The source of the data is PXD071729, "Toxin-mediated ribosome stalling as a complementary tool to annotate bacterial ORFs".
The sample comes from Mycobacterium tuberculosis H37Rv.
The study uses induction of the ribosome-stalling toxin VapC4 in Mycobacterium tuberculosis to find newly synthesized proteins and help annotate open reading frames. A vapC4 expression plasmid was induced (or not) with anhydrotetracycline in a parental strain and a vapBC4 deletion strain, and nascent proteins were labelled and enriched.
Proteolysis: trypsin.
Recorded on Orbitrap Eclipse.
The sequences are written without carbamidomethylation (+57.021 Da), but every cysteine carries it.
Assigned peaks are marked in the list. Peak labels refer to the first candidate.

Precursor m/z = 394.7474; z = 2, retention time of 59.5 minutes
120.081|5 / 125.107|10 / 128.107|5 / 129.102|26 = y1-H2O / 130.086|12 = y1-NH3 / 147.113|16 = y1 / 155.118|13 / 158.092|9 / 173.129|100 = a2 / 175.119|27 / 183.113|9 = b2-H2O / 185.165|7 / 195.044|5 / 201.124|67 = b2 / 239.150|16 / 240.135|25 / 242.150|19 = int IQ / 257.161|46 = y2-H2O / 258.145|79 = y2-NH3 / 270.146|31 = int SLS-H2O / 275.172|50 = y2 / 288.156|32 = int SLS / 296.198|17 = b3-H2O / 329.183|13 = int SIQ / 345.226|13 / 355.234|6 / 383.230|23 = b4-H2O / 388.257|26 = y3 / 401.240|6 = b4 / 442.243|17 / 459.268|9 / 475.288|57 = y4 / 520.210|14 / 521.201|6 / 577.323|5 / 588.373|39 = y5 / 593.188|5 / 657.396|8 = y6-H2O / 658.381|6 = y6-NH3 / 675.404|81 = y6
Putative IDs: {"LSLSIQK": "very strong"}
PTMs: none | Molecular formula: C35H65N9O11 | Calculated mass: 787.4804 Da | Precursor mass error: -0.1 ppm | Bond coverage: 6 of 6 | Protein match: Elongation factor G (fusA, P9WNM7)